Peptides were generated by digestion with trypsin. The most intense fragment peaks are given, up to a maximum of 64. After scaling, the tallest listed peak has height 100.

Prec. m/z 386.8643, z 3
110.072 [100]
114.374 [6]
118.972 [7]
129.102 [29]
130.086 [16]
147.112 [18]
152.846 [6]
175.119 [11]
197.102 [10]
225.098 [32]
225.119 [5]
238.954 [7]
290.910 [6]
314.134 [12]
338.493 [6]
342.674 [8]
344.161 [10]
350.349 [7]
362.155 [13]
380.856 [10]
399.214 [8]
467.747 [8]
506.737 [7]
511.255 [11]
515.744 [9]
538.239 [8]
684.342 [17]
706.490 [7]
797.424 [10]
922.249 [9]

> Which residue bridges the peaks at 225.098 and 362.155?
The observed gap, 137.057, agrees with the residue mass of histidine (H), 137.059.

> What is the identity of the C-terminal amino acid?
K (lysine).

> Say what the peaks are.
Imm-H	110.072
y1-H2O	129.102
y1-NH3	130.086
y1	147.112
a2	197.102
b2	225.098
y5 2+	342.674
b3	362.155
precursor-H2O 3+	380.856
y6 2+	399.214
y7 2+	467.747
b8 2+	506.737
y8 2+	511.255
HRED internal	538.239
y5	684.342
y6	797.424

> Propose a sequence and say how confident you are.
HSHLHREDK
Match confidence: high

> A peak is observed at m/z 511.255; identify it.
The ion observed at m/z 511.255 is y8 2+. It represents the last 8 residues (SHLHREDK), charge 2+.

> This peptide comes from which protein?
Stromal interaction molecule 2 (Stim2, P83093), residues 109 to 117.

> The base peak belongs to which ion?
The ion Imm-H gives the peak at m/z 110.072; it corresponds to the immonium ion of histidine.

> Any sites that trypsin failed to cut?
1 skipped, after R6.